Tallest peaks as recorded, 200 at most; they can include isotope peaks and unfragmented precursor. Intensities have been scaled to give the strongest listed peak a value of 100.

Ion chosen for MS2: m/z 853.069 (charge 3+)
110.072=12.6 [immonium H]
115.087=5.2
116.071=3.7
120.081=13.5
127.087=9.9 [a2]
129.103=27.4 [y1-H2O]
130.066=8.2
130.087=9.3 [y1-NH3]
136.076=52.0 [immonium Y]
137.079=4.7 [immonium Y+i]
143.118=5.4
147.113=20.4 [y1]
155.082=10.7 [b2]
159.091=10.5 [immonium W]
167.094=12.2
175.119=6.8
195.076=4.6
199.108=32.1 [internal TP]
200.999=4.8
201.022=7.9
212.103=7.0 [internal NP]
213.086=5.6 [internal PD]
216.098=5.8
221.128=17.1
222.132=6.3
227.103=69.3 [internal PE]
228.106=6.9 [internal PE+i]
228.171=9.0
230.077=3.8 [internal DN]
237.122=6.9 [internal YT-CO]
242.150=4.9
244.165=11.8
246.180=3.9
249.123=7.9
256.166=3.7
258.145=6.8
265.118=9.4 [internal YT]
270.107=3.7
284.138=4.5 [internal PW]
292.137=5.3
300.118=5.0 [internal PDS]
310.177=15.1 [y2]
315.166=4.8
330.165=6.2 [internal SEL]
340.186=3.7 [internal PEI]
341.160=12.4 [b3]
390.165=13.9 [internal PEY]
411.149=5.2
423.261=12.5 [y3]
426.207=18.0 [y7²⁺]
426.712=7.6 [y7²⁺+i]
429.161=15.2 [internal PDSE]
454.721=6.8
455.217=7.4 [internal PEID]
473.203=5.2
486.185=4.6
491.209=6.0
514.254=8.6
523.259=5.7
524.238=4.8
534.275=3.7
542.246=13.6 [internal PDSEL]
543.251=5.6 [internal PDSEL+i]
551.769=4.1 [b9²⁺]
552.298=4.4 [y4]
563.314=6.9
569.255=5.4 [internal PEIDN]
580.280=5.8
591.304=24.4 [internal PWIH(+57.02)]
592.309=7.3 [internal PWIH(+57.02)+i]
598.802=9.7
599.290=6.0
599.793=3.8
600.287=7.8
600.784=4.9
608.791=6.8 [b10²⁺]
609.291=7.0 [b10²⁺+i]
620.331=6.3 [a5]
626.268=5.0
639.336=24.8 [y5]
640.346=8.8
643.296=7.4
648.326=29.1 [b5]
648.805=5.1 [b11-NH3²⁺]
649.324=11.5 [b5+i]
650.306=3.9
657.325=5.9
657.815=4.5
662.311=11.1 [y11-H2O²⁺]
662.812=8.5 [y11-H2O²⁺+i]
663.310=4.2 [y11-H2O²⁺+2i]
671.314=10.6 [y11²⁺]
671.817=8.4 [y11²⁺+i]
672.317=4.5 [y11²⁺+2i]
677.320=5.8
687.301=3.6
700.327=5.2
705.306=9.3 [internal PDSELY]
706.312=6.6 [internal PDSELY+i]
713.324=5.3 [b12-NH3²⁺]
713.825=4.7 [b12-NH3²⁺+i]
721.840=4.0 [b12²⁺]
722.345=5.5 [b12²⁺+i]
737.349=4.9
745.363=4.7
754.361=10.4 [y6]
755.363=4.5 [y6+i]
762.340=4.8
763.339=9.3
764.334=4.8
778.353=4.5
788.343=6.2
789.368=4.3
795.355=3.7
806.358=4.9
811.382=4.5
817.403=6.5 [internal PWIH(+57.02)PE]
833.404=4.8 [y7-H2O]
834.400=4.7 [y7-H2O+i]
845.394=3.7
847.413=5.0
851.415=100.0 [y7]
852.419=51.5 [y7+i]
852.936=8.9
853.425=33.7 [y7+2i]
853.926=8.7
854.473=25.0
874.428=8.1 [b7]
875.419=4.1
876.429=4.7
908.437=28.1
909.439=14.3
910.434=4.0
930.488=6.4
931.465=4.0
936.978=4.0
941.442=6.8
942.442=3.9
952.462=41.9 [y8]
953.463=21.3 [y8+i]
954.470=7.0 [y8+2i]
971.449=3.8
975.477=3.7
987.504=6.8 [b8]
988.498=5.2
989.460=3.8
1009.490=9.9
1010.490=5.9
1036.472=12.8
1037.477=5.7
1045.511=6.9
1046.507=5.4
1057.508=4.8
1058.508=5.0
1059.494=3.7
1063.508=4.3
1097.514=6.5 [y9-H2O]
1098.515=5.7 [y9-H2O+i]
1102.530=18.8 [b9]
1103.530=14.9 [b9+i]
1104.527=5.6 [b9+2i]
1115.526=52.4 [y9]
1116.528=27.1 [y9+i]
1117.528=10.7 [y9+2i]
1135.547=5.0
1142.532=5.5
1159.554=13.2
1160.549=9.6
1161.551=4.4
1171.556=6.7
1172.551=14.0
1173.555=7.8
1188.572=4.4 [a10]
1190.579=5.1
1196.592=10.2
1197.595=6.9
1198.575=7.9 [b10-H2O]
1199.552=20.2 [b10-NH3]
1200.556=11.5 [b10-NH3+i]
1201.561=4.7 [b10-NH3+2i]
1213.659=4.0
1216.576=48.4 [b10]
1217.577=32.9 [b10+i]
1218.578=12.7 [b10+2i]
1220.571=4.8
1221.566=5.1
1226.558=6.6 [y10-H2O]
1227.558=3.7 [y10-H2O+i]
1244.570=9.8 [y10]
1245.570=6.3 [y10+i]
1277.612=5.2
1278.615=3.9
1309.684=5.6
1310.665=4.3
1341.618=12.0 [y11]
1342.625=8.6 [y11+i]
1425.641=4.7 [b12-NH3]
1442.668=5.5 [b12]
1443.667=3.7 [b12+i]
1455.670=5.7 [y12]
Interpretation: GPWIH(+57.02)PEIDNPEYTPDSELYK
ID confidence: unlikely, 35%
Close rivals: GPWIHPE(+57.02)IDNPEYTPDSELYK - unlikely, 20%; GPWIHPEID(+57.02)NPEYTPDSELYK - unlikely, 15%; none of these - unlikely, 30%
The doubt is over which residue is modified.
Neutral mass: 2556.185 Da

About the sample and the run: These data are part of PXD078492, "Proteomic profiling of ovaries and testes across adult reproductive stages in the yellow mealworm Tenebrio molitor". The sample derives from Tenebrio molitor. Experimental condition: material: ovary; time: 1 days post-eclosion. The protease here was trypsin. Acquired on Q Exactive HF with HCD.